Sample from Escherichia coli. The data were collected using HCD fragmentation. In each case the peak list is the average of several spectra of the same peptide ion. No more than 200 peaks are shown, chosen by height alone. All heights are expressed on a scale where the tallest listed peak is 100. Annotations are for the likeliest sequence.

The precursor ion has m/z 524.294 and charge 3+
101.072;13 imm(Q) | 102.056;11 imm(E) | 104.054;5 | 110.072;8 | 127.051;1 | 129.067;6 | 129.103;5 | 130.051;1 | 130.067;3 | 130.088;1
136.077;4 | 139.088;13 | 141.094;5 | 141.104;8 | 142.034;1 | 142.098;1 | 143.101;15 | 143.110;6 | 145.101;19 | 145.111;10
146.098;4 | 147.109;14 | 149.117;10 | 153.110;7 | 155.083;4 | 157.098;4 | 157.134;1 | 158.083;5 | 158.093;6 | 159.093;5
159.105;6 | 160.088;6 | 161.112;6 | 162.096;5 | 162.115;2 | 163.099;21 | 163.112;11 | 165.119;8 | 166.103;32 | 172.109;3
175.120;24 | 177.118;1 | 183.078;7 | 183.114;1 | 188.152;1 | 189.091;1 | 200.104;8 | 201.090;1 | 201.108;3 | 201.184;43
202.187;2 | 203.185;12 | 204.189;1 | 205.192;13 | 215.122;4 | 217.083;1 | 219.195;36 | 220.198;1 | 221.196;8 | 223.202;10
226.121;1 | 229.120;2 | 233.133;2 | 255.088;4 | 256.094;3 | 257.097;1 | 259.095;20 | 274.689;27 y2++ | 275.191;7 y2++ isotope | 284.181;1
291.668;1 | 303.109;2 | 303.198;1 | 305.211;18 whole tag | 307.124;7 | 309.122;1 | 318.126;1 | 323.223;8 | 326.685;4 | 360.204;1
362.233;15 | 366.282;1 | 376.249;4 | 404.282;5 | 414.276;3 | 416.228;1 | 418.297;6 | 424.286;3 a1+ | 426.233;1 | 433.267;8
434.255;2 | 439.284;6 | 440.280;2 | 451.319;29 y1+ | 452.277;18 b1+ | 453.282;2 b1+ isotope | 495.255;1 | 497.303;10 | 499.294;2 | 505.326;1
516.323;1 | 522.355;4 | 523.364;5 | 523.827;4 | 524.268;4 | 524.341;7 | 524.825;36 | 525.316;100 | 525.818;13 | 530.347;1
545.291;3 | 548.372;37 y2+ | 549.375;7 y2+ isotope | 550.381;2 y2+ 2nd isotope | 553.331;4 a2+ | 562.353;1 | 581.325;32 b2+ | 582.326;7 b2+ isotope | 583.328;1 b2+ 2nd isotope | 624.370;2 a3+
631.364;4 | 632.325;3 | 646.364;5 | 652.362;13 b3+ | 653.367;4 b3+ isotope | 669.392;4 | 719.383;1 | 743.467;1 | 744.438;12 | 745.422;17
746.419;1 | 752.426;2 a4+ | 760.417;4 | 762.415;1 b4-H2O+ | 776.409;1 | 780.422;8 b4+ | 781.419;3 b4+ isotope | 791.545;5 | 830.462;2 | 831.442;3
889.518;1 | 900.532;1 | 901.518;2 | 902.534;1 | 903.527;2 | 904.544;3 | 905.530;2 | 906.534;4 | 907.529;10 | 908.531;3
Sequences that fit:
1. (itraq8)-FEAQAGDPK(itraq8) (99%)
Modifications: an iTRAQ 8-plex tag on the N-terminus and an iTRAQ 8-plex tag on K9 | Formula: C56[13C]14H111N17[15N]2O21 | Calculated mass: 1569.8612 Da | Cleavages seen: 6 of 8 | Order not fixed by the main ion series: A5-D7